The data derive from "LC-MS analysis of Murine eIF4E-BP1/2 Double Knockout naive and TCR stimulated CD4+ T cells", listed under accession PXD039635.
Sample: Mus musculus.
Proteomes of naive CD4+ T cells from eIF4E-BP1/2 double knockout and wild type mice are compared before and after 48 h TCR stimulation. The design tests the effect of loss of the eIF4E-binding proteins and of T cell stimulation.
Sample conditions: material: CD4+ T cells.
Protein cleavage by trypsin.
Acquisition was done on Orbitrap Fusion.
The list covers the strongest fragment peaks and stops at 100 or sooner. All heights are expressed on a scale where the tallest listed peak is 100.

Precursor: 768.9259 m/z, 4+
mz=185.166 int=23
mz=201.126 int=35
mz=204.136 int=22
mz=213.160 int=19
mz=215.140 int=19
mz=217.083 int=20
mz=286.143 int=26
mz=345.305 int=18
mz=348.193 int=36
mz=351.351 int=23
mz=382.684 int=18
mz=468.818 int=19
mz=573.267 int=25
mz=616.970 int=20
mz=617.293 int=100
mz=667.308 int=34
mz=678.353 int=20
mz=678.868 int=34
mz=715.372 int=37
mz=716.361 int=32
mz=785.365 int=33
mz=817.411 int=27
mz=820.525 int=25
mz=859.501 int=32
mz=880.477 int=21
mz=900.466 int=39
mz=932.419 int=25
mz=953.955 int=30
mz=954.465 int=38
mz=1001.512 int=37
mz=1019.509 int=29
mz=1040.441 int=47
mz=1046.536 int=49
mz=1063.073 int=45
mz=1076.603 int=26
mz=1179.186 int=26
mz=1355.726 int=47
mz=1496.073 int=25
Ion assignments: 204.136 is y2; 348.193 is y4; 617.293 is y7; 678.353 is y15^2; 716.361 is y8; 820.525 is b7; 859.501 is b15^2; 900.466 is y10; 1001.512 is y11; 1063.073 is y22^2; 1179.186 is b22^2; 1355.726 is y15
Top hit: RPEKPVLQGLTFTLHPGTVTALVGPN(+0.98)GSGK, probability 85%
Modifications: deamidation on N26
Chemical formula: C138H226N38O41
Theoretical neutral mass: 3071.6768 Da
Precursor error: -0.7 ppm
Backbone bonds with an ion: 9 of 29
Precursor neutral mass: 3071.674 Da
Order not shown by the fragments: R1-L7, G9-H15, P16-V19, A21-L22, G24-N26, G27-S28, G29-K30